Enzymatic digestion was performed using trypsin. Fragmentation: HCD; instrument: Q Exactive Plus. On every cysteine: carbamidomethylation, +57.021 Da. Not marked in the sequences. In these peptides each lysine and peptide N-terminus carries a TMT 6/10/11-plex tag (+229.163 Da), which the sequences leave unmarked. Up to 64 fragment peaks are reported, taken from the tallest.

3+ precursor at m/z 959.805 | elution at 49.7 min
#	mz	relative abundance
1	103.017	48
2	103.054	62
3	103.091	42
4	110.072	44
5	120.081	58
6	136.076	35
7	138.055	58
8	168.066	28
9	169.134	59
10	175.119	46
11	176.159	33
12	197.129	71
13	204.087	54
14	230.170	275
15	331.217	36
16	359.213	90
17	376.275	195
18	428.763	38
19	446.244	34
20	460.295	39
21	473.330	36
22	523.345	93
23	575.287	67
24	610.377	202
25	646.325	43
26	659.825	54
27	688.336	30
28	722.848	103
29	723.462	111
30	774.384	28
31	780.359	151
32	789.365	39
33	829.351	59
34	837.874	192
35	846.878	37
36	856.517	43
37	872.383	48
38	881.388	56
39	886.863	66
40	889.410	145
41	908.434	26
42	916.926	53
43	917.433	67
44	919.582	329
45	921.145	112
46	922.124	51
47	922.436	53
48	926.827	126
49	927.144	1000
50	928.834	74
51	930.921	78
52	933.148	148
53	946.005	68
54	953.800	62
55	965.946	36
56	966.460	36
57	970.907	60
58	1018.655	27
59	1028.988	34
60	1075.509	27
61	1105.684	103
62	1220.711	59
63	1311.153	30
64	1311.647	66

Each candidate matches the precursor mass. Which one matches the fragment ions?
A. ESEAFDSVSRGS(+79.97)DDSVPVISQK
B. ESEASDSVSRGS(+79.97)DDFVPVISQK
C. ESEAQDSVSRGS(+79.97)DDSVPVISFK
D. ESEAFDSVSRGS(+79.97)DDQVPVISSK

Candidate C.

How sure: 95%
Fragment assignments:
| m/z | ion |
|---|---|
| 376.275 | y1 |
| 523.345 | y2 |
| 610.377 | y3 |
| 723.462 | y4 |
| 919.582 | y6 |
| 460.295 | y6(2+) |
| 1018.655 | y7 |
| 1105.684 | y8 |
| 1220.711 | y9 |
| 359.213 | b1 |
| 446.244 | b2 |
| 575.287 | b3 |
| 646.325 | b4 |
| 774.384 | b5 |
| 889.410 | b6 |
| 1075.509 | b8 |
| 659.825 | b10(2+) |
| 688.336 | b11(2+) |
| 829.351 | b13(2+) |
| 886.863 | b14(2+) |
| 946.005 | y16-H3PO4(2+) |
| 872.383 | b6-NH3 |
| 722.848 | b12-H3PO4(2+) |
| 780.359 | b13-H3PO4(2+) |
| 837.874 | b14-H3PO4(2+) |
| 881.388 | b15-H3PO4(2+) |
| 930.921 | b16-H3PO4(2+) |
| 970.907 | b16-H2O(2+) |
| 1028.988 | b18-H3PO4(2+) |
| 331.217 | a1 |
| 927.144 | precursor-H3PO4(3+) |
| 953.800 | precursor-H2O(3+) |
| 169.134 | int VP-CO |
| 197.129 | int VP |
| 120.081 | imm(F) |
| 230.170 | intact tag |